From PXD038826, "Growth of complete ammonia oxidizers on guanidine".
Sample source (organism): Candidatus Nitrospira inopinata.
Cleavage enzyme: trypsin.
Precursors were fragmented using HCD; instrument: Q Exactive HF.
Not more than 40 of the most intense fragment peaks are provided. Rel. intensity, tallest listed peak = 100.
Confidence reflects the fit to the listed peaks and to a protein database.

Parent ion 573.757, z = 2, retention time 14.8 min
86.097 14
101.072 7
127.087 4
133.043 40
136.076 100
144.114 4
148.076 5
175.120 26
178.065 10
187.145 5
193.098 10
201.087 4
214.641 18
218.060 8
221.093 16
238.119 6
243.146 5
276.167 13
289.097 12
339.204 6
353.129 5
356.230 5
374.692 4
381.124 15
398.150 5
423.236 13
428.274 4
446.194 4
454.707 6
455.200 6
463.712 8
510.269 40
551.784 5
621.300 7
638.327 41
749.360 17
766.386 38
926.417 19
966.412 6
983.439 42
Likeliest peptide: YGC[+57.0215]QQSFTR
Confidence: very high, 99%
Mods: carbamidomethylation on C3
Formula: C48H71N15O16S
Calculated mass: 1145.4924 Da
Intensity explained: 82%
Cleavages seen: 8 of 8
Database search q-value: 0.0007
Source protein: Nitrite oxidoreductase, alpha subunit (nxrA, A0A0S4KRS1)
Protein positions: 1050-1058
Neutral mass: 1145.499 Da
What each peak is:
Imm-Y	136.076
y(8)	983.439
y(5)	638.327
y(4)	510.269
Imm-C(cam)	133.043
y(6)	766.386
y(1)	175.120
y(7)	926.417
y(6)-NH3	749.360
b(2)	221.093
b(3)	381.124
y(2)	276.167
y(3)	423.236
int(C[+57.0215]Q)	289.097
a(2)	193.098
int(GC[+57.0215])	218.060
y(7)^2	463.712
y(5)-NH3	621.300
Imm-Q	101.072
y(7)-H2O^2	454.707
y(8)-NH3	966.412
y(7)-NH3^2	455.200
a(3)	353.129
y(6)-H2O^2	374.692